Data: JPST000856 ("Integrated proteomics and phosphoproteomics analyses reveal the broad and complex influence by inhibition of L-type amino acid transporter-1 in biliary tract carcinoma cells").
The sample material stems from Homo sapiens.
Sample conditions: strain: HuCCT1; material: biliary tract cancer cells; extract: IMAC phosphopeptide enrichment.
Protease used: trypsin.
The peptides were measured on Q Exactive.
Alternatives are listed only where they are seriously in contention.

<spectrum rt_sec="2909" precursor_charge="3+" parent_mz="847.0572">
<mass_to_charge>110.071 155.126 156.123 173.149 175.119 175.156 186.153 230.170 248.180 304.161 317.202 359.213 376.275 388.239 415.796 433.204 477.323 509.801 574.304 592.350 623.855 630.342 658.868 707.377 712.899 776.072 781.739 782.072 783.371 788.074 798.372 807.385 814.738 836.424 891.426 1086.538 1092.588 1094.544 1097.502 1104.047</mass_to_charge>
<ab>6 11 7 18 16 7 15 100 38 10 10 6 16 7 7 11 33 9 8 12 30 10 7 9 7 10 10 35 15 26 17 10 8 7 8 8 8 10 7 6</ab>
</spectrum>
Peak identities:
376.275: y1 +K[+229.1629]
477.323: y2 +T
592.350: y3 +D
707.377: y4 +D
317.202: b1 +[+229.1629]-S
388.239: b2 +A
574.304: b4 +GE
509.801: b6^2 +SK[+229.1629]
623.855: b8^2 +LD
891.426: y6-H3PO4
110.071: immonium H
230.170: cleaved tag
Peptide call: [+229.1629]-SAGESK[+229.1629]LDS[+79.9663]HS[+79.9663]DDDTK[+229.1629]
How sure: almost certain, 98%
Mods: a TMT 6/10/11-plex tag on the N-terminus, a TMT 6/10/11-plex tag on K6, phosphorylation on S9, phosphorylation on S11 and a TMT 6/10/11-plex tag on K16; Chemical formula: C90[13C]12H168N23[15N]3O44P2; Calculated mass: 2538.1497 Da; Precursor mass error: +0.0 ppm; Explained intensity: 42%; Backbone bonds with an ion: 9 of 15; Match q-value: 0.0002; From protein: Centrosome-associated protein 350 (CEP350, Q5VT06); Protein positions: 1797-1812; Protein's organism: Homo sapiens